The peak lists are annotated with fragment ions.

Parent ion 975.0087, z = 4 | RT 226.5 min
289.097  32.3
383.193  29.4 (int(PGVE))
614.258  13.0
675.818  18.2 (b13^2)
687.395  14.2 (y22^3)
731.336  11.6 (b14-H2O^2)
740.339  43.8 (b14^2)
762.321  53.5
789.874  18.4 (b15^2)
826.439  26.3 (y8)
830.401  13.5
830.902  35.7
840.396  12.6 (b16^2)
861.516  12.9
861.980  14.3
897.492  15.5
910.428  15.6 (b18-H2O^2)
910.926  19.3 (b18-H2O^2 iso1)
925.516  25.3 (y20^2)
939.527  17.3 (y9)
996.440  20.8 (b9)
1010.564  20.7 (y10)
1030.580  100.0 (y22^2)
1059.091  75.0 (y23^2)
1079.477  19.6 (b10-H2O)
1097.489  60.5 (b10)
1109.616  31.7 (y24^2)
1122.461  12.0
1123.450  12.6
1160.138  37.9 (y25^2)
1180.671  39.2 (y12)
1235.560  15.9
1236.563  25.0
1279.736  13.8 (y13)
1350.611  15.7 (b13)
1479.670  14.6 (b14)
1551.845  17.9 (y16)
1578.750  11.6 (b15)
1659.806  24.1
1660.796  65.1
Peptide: TPGHPETFETPGVEVTTGPLGAGISNAVGLAIAESHLAAK
Estimated probability: 0.90
Also possible: nothing close
Modified residues: none
Mass error: +2.6 ppm
Matched intensity: 68%
Cleavages seen: 15 of 39
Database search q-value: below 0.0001
Neutral mass: 3896.006 Da
Order not fixed by the main ion series: T1-E9, P11-V13, P19-L20, G21-I24, S25-A27, G29-L30, A33-K40

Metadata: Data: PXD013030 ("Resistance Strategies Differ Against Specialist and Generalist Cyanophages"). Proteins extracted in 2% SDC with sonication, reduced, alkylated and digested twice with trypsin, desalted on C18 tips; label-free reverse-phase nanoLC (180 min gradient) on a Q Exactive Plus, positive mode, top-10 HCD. Conditions of this sample: organism: Synechococcus; treatment: cyanophage infection. Enzyme: trypsin. These are HCD spectra.